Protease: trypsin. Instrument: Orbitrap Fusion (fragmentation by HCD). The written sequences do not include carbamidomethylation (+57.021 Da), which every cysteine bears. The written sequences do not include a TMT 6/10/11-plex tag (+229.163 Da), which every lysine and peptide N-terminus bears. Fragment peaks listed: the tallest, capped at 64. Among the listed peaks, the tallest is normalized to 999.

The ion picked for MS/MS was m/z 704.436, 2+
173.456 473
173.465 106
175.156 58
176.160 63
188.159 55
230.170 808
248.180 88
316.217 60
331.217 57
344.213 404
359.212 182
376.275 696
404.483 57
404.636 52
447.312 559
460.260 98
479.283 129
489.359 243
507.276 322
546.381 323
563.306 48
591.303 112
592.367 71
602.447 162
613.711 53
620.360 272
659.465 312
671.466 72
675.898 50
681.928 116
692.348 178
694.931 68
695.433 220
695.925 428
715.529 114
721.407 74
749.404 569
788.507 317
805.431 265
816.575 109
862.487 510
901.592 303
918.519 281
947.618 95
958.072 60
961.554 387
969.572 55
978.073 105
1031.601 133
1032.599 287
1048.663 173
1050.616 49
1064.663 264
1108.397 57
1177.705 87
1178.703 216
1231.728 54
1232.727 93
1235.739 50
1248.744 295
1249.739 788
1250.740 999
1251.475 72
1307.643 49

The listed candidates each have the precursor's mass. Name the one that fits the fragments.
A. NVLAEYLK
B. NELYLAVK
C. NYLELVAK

Option C.

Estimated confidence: secure
Identified fragments: [(376.275, "y1"), (447.312, "y2"), (546.381, "y3"), (659.465, "y4"), (788.507, "y5"), (901.592, "y6"), (1064.663, "y7"), (344.213, "b1"), (507.276, "b2"), (620.360, "b3"), (749.404, "b4"), (862.487, "b5"), (961.554, "b6"), (1032.599, "b7"), (316.217, "a1"), (479.283, "a2"), (592.367, "a3"), (721.407, "a4"), (695.433, "parent-18^2"), (695.925, "parent-17^2"), (230.170, "whole tag")]